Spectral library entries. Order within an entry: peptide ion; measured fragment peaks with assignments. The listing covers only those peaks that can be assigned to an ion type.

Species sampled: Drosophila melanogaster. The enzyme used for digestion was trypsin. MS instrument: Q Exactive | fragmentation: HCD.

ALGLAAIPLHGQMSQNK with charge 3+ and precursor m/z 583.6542
110.071 365 immonium H
129.102 218 y1-H2O
130.086 86 y1-NH3
143.081 63 AA internal
143.118 190 LG-CO internal
147.113 117 y1
157.133 999 a2
171.112 182 LG internal
183.149 101 IP-CO internal
185.128 500 b2
211.144 106 IP internal
216.099 38 SQ internal
242.150 805 b3
251.150 45 LH internal
256.166 105 LAA internal
261.155 98 y2
313.186 408 GLAA internal
327.238 145 a4
348.203 85 PLH internal
355.234 40 b4
398.275 88 a5
426.271 43 b5
465.216 341 y8++
476.243 62 y4
521.761 43 y9++
533.285 47 PLHGQ internal
561.278 36 y10-H2O++
561.776 58 y10-NH3++
570.284 537 y10++
607.285 50 y5
626.826 56 y11++
664.323 62 PLHGQM internal
697.866 79 y13++
792.365 273 y7
929.427 176 y8
1042.518 47 y9
1122.537 72 y10-NH3
1139.562 522 y10
Confidence: high, 99%

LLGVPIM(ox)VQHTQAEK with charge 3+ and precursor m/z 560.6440
102.055 42 immonium E
110.072 132 immonium H
129.102 390 y1-H2O
130.086 124 y1-NH3
147.113 220 y1
157.097 41 GV internal
183.149 488 PI-CO internal
199.180 999 a2
211.144 239 PI internal
227.175 485 b2
254.150 42 GVP internal
258.144 93 y2-H2O
270.181 31 LGV internal
276.155 91 y2
284.197 440 b3
347.192 106 y3
358.179 260 PIM(ox) internal
457.246 79 VPIM(ox) internal
475.251 60 y4
512.264 110 y9-CH4SO++
544.264 187 y9++
568.807 43 y10-CH4SO++
576.294 173 y5
600.803 65 y10++
617.332 350 y11-CH4SO++
640.327 59 y11-H2O++
640.823 77 y11-NH3++
649.332 609 y11++
713.355 198 y6
722.366 47 PIM(ox)VQH internal
823.405 63 y7-H2O
824.396 89 y7-NH3
841.416 131 y7
940.483 180 y8
1023.520 199 y9-CH4SO
1087.523 170 y9
1136.602 38 y10-CH4SO
1233.653 42 y11-CH4SO
1297.655 47 y11
Confidence: high, 99%

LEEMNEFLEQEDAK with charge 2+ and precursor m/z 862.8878
101.071 104 immonium Q
102.055 205 immonium E
104.053 123 immonium M
120.080 154 immonium F
129.102 305 y1-H2O
130.086 268 y1-NH3
147.113 314 y1
201.123 95 y2-NH3
215.139 798 a2
216.098 114 NE-CO internal
218.150 239 y2
240.097 116 EQ-H2O internal
241.081 88 EE-H2O internal
243.134 999 b2
244.093 212 NE internal
258.108 89 EQ internal
259.091 155 EE internal
333.177 189 y3
357.122 119 EMN-H2O internal
372.176 513 b3
375.132 126 EMN internal
391.159 120 NEF internal
462.219 198 y4
572.262 109 y5-H2O
573.255 172 y5-NH3
590.279 313 y5
600.229 91 b5-NH3
701.309 143 y6-H2O
719.319 416 y6
832.403 411 y7
979.471 520 y8
1108.513 208 y9
1222.557 238 y10
Confidence: high, 99%

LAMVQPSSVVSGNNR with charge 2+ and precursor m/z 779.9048
101.071 68 immonium Q
104.053 145 immonium M
157.133 35 a2
175.119 88 y1
185.128 208 b2
203.085 24 AM internal
203.121 100 MV-CO internal
228.134 89 VQ internal
231.116 58 MV internal
271.149 134 y2-H2O
302.153 28 AMV internal
316.168 253 b3
359.175 69 MVQ internal
387.243 85 a4
415.236 72 b4
430.213 29 AMVQ internal
460.225 27 y4
508.758 50 y10++
547.257 110 y5
563.784 81 y11-H2O++
646.326 101 y6
745.397 47 y7
832.430 56 y8
919.462 65 y9
998.511 46 y10-H2O
999.484 43 y10-NH3
1016.512 999 y10
1127.545 98 y11-NH3
1144.571 216 y11
1243.627 49 y12
Confidence: high, 99%